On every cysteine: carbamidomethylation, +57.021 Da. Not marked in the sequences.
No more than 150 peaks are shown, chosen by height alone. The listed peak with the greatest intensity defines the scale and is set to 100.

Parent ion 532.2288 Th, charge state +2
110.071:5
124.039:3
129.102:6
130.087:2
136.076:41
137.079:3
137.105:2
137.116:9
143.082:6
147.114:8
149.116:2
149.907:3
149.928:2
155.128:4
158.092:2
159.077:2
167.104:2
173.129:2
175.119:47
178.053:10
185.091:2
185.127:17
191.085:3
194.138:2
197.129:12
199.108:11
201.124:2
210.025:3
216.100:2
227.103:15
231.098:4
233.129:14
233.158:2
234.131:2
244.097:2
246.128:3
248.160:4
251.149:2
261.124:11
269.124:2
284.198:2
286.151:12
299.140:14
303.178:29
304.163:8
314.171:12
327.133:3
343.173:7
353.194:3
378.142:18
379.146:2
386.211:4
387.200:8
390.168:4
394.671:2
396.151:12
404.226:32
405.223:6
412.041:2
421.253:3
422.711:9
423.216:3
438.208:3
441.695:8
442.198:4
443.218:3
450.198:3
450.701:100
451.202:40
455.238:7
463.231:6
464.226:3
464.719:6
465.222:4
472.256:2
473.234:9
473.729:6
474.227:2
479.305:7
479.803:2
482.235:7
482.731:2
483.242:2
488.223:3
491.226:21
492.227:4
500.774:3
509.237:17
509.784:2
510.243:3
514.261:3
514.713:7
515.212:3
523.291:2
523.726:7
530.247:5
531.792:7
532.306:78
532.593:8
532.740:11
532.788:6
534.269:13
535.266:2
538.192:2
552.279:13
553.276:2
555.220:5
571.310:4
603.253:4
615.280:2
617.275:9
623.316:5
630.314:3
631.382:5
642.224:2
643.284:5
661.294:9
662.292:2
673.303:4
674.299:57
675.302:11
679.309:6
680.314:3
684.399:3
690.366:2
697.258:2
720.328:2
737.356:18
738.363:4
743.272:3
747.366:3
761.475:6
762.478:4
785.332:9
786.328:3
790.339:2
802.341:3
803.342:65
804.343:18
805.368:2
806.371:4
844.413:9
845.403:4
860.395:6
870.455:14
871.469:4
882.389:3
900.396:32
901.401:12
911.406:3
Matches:
1. YPEGSSEER[+10.0083] [0.90]
PTMs: a heavy SILAC label on R9 | Molecular formula: C37[13C]6H64N8[15N]4O19 | Monoisotopic mass: 1062.4493 Da | Share of listed intensity explained: 37% | Bond coverage: 7 of 8 | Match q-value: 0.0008
Peak labels: 450.701 (y8^2); 803.342 (y7); 674.299 (y6); 136.076 (imm(Y)); 451.202 (y8^2 iso1); 900.396 (y8); 804.343 (y7 iso1); 185.127 (y1); 233.129 (a2); 314.171 (y2); 901.401 (y8 iso1); 675.302 (y6 iso1); 261.124 (b2); 785.332 (y7-H2O); 617.275 (y5); 441.695 (y8-H2O^2); 530.247 (y4); 390.168 (b3); 442.198 (y8-H2O^2 iso1); 882.389 (y8-H2O); 786.328 (y7-H2O iso1); 137.079 (imm(Y) iso1); 234.131 (a2 iso1)

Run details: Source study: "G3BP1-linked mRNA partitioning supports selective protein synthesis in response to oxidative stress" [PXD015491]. Organism: Homo sapiens. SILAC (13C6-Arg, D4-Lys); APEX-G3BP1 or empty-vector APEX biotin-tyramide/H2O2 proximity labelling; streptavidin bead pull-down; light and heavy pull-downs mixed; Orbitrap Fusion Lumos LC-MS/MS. Sample details: strain: PC-3; material: cells; extract: streptavidin pull-down of APEX-biotinylated proteins; silac mix: light empty-vector APEX control and heavy APEX-G3BP1. Protease used: trypsin. Mass spectrometer Orbitrap Fusion Lumos, fragmentation HCD.